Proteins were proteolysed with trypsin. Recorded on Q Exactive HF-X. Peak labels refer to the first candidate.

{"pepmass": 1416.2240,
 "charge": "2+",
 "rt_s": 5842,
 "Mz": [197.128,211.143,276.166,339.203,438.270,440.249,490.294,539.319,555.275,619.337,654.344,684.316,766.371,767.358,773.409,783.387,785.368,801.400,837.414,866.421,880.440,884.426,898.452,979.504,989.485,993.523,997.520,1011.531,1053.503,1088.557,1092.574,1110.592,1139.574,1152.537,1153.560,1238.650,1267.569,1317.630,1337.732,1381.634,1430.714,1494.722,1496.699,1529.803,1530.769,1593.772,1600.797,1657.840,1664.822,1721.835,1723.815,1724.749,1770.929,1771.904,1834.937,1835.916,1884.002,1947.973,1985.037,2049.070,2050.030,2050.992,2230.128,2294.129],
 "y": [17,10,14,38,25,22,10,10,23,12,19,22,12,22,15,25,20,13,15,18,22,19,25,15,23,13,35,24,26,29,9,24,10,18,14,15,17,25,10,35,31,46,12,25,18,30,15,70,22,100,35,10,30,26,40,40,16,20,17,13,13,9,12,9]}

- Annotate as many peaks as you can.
  b2 at 197.13 | internal PI at 211.14 | y2 at 276.17 | internal PIQ at 339.20 | b4 at 438.27 | internal PIQT at 440.25 | y4 at 490.29 | b5 at 539.32 | internal PIQTN(deam) at 555.28 | y5 at 619.34 | b6 at 654.34 | internal PIQTN(deam)E at 684.32 | y6 at 766.37 | y7-CH4SO at 773.41 | b7 at 783.39 | y7 at 837.41 | b8-H2O at 866.42 | b8 at 884.43 | b9-H2O at 979.50 | y9-CH4SO at 989.49 | b9 at 997.52 | y9 at 1053.50 | y10-CH4SO at 1088.56 | b10-H2O at 1092.57 | b10 at 1110.59 | y10 at 1152.54 | b12 at 1238.65 | y11 at 1267.57 | y12-CH4SO at 1317.63 | b13 at 1337.73 | y12 at 1381.63 | y13-CH4SO at 1430.71 | y13 at 1494.72 | y14 at 1593.77 | y16-CH4SO at 1657.84 | y15 at 1664.82 | y16 at 1721.84 | y17-CH4SO at 1770.93 | y17 at 1834.94 | y18-CH4SO at 1884.00 | y18 at 1947.97 | y19 at 2049.07

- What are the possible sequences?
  {"VPIQTN(deam)ETLLGAVINN(deam)VSEAM(ox)ETLTR": "good, 95%"}

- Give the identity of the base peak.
  The signal at m/z 1721.835 corresponds to y16, namely the last 16 residues (GAVINNVSEAMETLTR), charge 1+.